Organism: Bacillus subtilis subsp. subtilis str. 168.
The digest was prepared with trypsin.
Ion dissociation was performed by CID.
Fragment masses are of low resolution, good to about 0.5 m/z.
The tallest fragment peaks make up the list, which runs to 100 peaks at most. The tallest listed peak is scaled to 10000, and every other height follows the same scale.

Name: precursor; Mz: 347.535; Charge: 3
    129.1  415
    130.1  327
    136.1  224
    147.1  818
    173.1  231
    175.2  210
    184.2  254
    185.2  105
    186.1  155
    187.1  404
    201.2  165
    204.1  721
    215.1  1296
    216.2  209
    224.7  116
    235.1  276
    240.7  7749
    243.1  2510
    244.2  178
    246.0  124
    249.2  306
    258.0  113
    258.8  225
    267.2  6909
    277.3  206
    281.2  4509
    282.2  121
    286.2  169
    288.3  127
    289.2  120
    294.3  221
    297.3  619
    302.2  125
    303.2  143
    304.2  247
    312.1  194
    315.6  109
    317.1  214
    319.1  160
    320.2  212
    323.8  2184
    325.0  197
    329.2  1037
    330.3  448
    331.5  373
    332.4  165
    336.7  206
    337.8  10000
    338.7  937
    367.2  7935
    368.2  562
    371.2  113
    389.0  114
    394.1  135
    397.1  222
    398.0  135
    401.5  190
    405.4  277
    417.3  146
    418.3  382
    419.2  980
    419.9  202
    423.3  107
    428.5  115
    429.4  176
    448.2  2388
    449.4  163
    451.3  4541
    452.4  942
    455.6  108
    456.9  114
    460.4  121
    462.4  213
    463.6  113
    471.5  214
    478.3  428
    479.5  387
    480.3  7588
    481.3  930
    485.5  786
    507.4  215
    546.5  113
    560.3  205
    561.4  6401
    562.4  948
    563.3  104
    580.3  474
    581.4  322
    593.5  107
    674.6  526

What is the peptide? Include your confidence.
GHVPGIIYGK (99%)

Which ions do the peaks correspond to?
  129.1 y(1)-H2O
  136.1 imm. Y
  147.1 y(1)
  204.1 y(2)
  240.7 y(4) 2+
  281.2 b(6) 2+
  297.3 y(5) 2+
  337.8 b(7) 2+
  367.2 y(3)
  368.2 y(3) iso1
  419.2 b(8) 2+
  448.2 b(5)
  449.4 b(5) iso1
  480.3 y(4)
  481.3 y(4) iso1
  561.4 b(6)
  562.4 b(6) iso1
  674.6 b(7)

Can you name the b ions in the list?
b5, b6, b7 and b8.